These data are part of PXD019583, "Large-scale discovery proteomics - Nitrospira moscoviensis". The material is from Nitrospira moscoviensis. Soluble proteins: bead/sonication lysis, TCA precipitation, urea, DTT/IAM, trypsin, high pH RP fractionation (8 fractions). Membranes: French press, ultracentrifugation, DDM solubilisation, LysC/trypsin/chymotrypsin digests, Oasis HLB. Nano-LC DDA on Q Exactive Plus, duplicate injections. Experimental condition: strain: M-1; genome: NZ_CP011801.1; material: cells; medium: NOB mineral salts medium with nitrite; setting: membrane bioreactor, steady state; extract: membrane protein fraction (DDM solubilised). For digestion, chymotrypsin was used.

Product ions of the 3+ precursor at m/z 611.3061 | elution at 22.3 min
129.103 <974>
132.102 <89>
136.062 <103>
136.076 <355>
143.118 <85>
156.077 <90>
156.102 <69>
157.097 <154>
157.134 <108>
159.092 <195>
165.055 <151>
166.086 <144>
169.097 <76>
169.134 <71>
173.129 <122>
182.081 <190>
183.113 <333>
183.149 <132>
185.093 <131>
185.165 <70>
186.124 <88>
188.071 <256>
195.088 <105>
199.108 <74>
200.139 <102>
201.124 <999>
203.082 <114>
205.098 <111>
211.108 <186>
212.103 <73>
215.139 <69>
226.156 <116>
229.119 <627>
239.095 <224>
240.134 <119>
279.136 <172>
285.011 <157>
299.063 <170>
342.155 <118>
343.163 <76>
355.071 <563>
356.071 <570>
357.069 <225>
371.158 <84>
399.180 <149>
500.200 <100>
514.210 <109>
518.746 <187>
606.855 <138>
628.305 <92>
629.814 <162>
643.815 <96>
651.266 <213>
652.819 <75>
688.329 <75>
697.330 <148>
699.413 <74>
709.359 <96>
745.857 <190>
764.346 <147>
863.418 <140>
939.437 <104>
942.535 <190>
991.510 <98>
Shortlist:
* EVLPSGEEKVLHDGHW | 0.99
Theoretical neutral mass: 1830.8901 Da
Cleavages seen: 11 of 15
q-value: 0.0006
Protein match: Uncharacterized protein (NITMOv2_3628, A0A0K2GGD6)
Protein positions: 206-221
Organism: Nitrospira moscoviensis
Interpreted peaks: 205.098 is y1, 342.155 is y2, 399.180 is y3, 514.210 is y4, 651.266 is y5, 764.346 is y6, 863.418 is y7, 991.510 is y8, 697.330 is y12^2, 745.857 is y13^2, 229.119 is b2, 688.329 is y12-H2O^2, 211.108 is b2-H2O, 201.124 is a2, 371.158 is int. PSGE, 500.200 is int. PSGEE, 159.092 is W immonium